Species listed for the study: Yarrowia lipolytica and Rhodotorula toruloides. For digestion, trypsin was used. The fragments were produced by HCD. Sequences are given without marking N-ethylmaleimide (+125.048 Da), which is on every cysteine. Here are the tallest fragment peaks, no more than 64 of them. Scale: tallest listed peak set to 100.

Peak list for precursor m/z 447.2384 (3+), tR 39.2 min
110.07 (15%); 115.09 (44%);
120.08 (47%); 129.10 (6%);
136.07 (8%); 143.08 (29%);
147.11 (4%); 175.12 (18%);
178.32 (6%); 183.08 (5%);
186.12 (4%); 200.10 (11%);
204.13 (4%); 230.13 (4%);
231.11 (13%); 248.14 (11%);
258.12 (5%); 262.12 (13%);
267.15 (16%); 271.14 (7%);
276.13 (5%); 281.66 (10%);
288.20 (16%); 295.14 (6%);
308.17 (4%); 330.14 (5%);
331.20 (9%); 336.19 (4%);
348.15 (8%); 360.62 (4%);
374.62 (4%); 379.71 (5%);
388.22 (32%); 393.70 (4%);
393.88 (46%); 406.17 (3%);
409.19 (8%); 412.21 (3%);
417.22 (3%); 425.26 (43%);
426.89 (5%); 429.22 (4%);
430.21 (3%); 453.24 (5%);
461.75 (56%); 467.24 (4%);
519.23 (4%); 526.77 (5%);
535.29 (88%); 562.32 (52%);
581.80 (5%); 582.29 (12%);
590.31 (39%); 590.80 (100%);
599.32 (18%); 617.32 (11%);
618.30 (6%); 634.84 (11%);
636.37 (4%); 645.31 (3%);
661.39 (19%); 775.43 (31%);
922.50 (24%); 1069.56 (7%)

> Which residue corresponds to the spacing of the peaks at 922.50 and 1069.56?
The interval measures 147.06 and matches phenylalanine (F), residue mass 147.07.

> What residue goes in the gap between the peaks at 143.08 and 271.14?
With a residue mass of 128.06, glutamine (Q) matches the gap of 128.06.

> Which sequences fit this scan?
AAQFFNVHHLR
ID confidence: 0.99

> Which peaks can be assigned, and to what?
110.07 = H immonium, 115.09 = a2, 120.08 = F immonium, 143.08 = b2, 175.12 = y1, 200.10 = internal AQ, 248.14 = internal QF-CO, 262.12 = internal FN, 267.15 = internal FF-CO, 271.14 = b3, 276.13 = internal QF, 281.66 = y4++, 288.20 = y2, 295.14 = internal FF, 331.20 = y5++, 379.71 = y6-NH3++, 388.22 = y6++, 409.19 = internal FFN, 425.26 = y3, 453.24 = y7-NH3++, 461.75 = y7++, 526.77 = y8-NH3++, 535.29 = y8++, 562.32 = y4, 590.80 = y9-NH3++, 599.32 = y9++, 634.84 = y10++, 661.39 = y5, 775.43 = y6, 922.50 = y7, 1069.56 = y8

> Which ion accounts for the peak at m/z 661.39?
At m/z 661.39: y5, corresponding to the last 5 residues (VHHLR), charge 1+.